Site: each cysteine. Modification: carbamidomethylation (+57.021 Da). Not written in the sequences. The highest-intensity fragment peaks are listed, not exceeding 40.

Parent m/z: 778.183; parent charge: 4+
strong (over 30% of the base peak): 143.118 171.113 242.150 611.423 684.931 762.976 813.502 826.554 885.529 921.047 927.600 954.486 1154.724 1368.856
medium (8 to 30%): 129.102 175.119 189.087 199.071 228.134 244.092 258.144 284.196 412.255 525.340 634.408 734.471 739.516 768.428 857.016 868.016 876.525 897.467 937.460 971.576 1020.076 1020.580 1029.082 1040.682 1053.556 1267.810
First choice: AVLQLNEEGVDTAGSTGVTLNLTSKPIILR
Chance of being right: 99%
Elemental formula: C135H233N37O46
Calculated mass: 3108.7030 Da
Observed mass: 3108.703 Da
Residues the ladder does not order: A1-V2, N6-E7, P26-L29
Ions assigned: {"143.118": "a2", "171.113": "b2", "175.119": "y1", "189.087": "int. ST", "228.134": "int. LN", "242.150": "int. LQ", "244.092": "int. NE", "258.144": "int. TGV", "284.196": "b3", "412.255": "b4", "525.340": "b5", "611.423": "y5", "634.408": "y11^2", "684.931": "y12^2", "734.471": "y13^2", "739.516": "y6", "762.976": "y14^2", "768.428": "b7", "813.502": "y15^2", "826.554": "y7", "857.016": "y16^2", "876.525": "y17-H2O^2", "885.529": "y17^2", "897.467": "b8", "921.047": "y18^2", "927.600": "y8", "937.460": "b9-NH3", "954.486": "b9", "971.576": "y19^2", "1020.076": "y20-H2O^2", "1020.580": "y20-H2O^2 isotope", "1029.082": "y20^2", "1040.682": "y9", "1053.556": "b10", "1154.724": "y10", "1267.810": "y11", "1368.856": "y12"}

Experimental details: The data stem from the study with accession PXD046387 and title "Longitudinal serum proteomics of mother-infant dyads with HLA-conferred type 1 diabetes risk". Taxonomy: Homo sapiens. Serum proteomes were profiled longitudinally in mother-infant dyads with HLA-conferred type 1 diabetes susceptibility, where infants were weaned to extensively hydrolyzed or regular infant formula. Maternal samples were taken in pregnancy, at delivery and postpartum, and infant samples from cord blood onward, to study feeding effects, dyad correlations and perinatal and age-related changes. Digestion of the proteins employed trypsin. Fragmentation: HCD; instrument: Q Exactive HF.